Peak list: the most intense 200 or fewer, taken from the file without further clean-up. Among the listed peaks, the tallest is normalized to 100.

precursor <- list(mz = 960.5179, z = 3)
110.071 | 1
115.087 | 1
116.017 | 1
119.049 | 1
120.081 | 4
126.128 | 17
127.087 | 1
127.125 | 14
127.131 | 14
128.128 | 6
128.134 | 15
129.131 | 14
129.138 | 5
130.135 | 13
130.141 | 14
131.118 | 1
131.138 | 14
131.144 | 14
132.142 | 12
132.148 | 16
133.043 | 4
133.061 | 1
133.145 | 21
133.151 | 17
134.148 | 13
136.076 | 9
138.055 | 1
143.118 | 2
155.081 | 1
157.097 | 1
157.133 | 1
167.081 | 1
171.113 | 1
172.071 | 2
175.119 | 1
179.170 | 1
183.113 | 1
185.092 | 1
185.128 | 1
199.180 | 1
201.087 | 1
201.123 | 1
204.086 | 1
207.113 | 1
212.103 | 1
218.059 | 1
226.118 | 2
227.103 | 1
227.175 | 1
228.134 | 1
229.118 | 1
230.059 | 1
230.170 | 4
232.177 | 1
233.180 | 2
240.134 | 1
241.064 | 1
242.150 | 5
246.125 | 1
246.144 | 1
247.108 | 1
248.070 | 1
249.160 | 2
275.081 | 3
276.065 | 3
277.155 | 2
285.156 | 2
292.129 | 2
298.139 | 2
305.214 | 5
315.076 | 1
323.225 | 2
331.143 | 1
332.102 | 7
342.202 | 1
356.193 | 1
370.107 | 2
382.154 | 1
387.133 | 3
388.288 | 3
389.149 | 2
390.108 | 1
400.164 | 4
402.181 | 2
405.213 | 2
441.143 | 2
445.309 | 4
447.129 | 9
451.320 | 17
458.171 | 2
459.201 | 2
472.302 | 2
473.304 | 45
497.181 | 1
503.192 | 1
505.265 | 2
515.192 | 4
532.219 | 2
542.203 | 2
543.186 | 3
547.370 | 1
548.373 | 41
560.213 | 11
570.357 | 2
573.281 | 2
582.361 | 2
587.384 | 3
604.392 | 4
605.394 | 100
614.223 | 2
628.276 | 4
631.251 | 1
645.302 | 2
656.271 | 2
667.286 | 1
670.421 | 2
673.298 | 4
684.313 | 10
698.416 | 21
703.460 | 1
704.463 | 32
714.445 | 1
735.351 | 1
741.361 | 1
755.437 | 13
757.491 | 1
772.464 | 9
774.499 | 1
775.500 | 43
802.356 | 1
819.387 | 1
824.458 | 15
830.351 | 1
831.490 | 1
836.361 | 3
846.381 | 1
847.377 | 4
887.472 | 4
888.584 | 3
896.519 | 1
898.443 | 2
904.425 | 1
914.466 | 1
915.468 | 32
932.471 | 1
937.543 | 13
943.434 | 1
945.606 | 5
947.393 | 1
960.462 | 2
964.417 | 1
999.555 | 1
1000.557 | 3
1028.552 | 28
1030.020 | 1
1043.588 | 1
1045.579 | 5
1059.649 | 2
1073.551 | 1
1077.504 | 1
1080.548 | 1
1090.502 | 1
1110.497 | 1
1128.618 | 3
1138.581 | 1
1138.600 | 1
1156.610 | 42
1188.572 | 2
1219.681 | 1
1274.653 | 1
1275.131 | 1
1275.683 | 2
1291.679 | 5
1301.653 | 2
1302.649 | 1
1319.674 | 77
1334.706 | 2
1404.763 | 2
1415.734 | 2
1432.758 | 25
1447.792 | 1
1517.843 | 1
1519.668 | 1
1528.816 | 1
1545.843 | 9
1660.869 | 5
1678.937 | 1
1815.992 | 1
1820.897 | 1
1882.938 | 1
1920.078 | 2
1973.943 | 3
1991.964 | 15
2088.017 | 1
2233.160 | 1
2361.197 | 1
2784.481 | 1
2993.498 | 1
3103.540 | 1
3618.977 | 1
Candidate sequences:
1. [+304.2071]-PAPQGC[+57.0215]LQYILDC[+57.0215]NGIAVGPK[+304.2071]	0.99
Monoisotopic mass: 2878.5331 Da; Explained intensity: 84%; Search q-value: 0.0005; Source protein: Synapsin-2 (Syn2, A6IKY0); Residues: 454-474; Taxon: Rattus norvegicus; Observed mass: 2878.532 Da; Residues whose order the peaks leave open: P1-A2
Annotated peaks:
605.394,y3
1319.674,b9
473.304,b2
775.500,y5
1156.610,b8
548.373,y2
915.468,b6
704.463,y4
1028.552,b7
1432.758,b10
133.145,tag reporter
698.416,b4
451.320,y1
126.128,tag reporter
133.151,tag reporter
132.148,tag reporter
1991.964,b15
128.134,tag reporter
129.131,tag reporter
131.138,tag reporter
130.141,tag reporter
127.125,tag reporter
127.131,tag reporter
131.144,tag reporter
134.148,tag reporter
130.135,tag reporter
755.437,b5
132.142,tag reporter
684.313,internal PQGC[+57.0215]LQ
447.129,internal DC[+57.0215]NG
1545.843,b11
136.076,Y immonium
332.102,internal C[+57.0215]NG
128.128,tag reporter
129.138,tag reporter
945.606,y7
305.214,tag ion
1291.679,a9
1660.869,b12
242.150,internal LQ
133.043,C(cam) immonium
887.472,a6
445.309,a2
587.384,y3-H2O
1000.557,a7
888.584,y6
1128.618,a8
275.081,internal C[+57.0215]N
1973.943,b15-H2O
276.065,internal DC[+57.0215]
1301.653,b9-H2O
1404.763,a10
249.160,internal YI-CO
405.213,internal LQY
277.155,internal YI
570.357,b3
285.156,internal NGI
1334.706,y10
292.129,internal QY
1059.649,y8
505.265,internal YILD
226.118,internal PQ
389.149,internal LDC[+57.0215]
898.443,b6-NH3
143.118,internal GI-CO
172.071,internal NG
402.181,internal C[+57.0215]LQ
670.421,a4
459.201,internal QGC[+57.0215]L
1415.734,b10-NH3
1219.681,y9
1447.792,y11
218.059,internal GC[+57.0215]
1302.649,b9-H2O+i
390.108,internal DC[+57.0215]N
342.202,internal ILD
356.193,internal NGIA
503.192,internal LDC[+57.0215]N
127.087,internal GP-CO
171.113,internal GI
331.143,internal GC[+57.0215]L
1138.600,b8-H2O
229.118,internal LD
155.081,internal GP
199.180,internal IL-CO
185.128,internal IA
227.175,internal IL
1528.816,b11-NH3
2088.017,b16-NH3
201.123,internal LD-CO
248.070,internal DC[+57.0215]-CO
1517.843,a11
228.134,internal AVG
157.133,internal IA-CO
157.097,internal VG
1820.897,b13

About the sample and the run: The biological material was derived from Rattus norvegicus. The sample: material: hippocampus; time: young adult (8 weeks old at start); tmt mix: ethanol gavage and water gavage rats; fraction: 9. The digesting enzyme was trypsin. Spectrometer: Q Exactive HF.